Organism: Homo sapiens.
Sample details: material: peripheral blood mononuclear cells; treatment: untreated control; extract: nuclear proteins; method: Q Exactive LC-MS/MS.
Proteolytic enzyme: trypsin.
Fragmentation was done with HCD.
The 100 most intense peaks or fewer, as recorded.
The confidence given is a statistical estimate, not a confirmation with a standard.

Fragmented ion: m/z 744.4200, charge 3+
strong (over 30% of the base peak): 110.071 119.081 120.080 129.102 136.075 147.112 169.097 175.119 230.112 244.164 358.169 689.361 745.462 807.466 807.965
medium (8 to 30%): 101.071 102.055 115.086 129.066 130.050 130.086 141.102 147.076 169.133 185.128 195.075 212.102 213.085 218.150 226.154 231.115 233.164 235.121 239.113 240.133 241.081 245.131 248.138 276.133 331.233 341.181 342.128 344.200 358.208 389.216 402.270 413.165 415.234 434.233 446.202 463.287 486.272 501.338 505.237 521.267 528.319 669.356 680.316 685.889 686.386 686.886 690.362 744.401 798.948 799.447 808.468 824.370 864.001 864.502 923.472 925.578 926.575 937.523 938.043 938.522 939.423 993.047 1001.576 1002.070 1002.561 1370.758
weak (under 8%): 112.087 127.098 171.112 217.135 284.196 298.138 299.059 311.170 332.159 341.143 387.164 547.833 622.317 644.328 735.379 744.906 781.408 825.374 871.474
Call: TQQFIPVKRPIPHPAYNPK (high, 99%)
Elemental formula: C105H163N29O25
Backbone bonds with an ion: 10 of 18
Measured neutral mass: 2230.238 Da
Peak identities: 147.112 -> y(1) +K, 244.164 -> y(2) +P, 358.208 -> y(3) +N, 521.267 -> y(4) +Y, 689.361 -> y(6) +PA, 923.472 -> y(8) +PH, 807.466 -> y(14)^2, 864.001 -> y(15)^2 +I, 1001.576 -> y(17)^2 +QF, 230.112 -> b(2) +TQ, 358.169 -> b(3) +Q, 505.237 -> b(4) +F, 937.523 -> b(16)^2, 129.102 -> y(1)-H2O, 130.086 -> y(1)-NH3, 226.154 -> y(2)-H2O, 341.181 -> y(3)-NH3, 798.948 -> y(14)-NH3^2, 993.047 -> y(17)-NH3^2, 212.102 -> b(2)-H2O, 213.085 -> b(2)-NH3, 341.143 -> b(3)-NH3, 332.159 -> int. PAY, 389.216 -> int. QFI, 446.202 -> int. PAYN, 486.272 -> int. QFIP, 680.316 -> int. PHPAYN, 101.071 -> immonium Q, 110.071 -> immonium H, 112.087 -> immonium R-NH3, 120.080 -> immonium F, 136.075 -> immonium Y, 231.115 -> b(2) isotope, 690.362 -> y(6) isotope, 799.447 -> y(14)-NH3^2 isotope, 807.965 -> y(14)^2 isotope, 808.468 -> y(14)^2 2nd isotope, 864.502 -> y(15)^2 isotope, 1002.070 -> y(17)^2 isotope